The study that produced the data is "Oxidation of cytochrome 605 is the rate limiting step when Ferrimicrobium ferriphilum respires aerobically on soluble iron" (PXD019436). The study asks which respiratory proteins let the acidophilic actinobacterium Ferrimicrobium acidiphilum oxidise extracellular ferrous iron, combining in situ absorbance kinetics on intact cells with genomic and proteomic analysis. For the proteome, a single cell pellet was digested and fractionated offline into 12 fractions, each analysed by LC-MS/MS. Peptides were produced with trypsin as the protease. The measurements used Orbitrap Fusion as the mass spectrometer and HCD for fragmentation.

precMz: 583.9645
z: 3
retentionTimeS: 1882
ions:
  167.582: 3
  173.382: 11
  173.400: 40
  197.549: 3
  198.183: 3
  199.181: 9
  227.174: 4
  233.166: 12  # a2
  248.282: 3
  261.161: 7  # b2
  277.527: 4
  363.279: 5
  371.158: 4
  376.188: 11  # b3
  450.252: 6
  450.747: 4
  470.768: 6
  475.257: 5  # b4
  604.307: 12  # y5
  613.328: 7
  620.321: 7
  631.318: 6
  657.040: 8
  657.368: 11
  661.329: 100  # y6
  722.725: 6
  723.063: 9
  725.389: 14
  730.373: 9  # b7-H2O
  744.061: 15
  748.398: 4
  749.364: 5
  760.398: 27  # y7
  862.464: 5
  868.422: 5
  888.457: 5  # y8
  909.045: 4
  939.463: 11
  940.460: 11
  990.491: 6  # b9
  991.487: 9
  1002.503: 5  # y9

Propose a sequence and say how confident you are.
1. IFDVSSVNQVGSDQVR 99%

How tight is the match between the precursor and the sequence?
Calc. m/z 583.9637, error +1.3 ppm.